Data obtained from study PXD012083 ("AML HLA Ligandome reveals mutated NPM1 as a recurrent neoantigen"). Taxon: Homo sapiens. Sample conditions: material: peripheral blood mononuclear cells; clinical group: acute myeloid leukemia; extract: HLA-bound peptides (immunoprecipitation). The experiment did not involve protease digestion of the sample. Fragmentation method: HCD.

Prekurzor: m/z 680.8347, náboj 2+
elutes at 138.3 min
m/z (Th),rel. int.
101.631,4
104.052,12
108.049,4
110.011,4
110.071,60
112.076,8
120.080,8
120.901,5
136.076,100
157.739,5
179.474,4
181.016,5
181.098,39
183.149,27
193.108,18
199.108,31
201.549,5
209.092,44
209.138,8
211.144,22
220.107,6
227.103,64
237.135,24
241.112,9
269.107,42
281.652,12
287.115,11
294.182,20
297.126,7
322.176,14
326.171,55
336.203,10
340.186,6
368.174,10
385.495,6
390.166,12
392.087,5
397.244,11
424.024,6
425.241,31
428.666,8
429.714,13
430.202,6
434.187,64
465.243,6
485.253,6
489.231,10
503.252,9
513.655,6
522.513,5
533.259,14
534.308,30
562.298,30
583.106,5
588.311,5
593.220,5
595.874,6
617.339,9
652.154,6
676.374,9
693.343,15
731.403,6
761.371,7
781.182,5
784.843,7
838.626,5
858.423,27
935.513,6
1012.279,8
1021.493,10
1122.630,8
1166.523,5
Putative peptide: EPIYPEVVHMF (99%)
Calculated monoisotopic mass: 1359.6533 Da
Mass error: +1.1 ppm
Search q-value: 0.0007
Protein: Serine/threonine-protein phosphatase 2A 56 kDa regulatory subunit gamma isoform (PPP2R5C, Q13362)
Protein positions: 89-99
Species: Homo sapiens
Neutral mass: 1359.655 Da
Interpreted peaks:
* 297.126 = y2
* 434.187 = y3
* 533.259 = y4
* 761.371 = y6
* 858.423 = y7
* 429.714 = y7^2
* 1021.493 = y8
* 227.103 = b2
* 340.186 = b3
* 503.252 = b4
* 209.092 = b2-H2O
* 322.176 = b3-H2O
* 199.108 = a2
* 183.149 = internal PI-CO
* 211.144 = internal PI
* 237.135 = internal VH
* 241.112 = internal HM-CO
* 269.107 = internal HM
* 326.171 = internal PEV
* 336.203 = internal VVH
* 368.174 = internal VHM
* 390.166 = internal YPE
* 425.241 = internal PEVV
* 562.298 = internal PEVVH
* 693.343 = internal PEVVHM
* 104.052 = immonium M
* 110.071 = immonium H
* 120.080 = immonium F
* 136.076 = immonium Y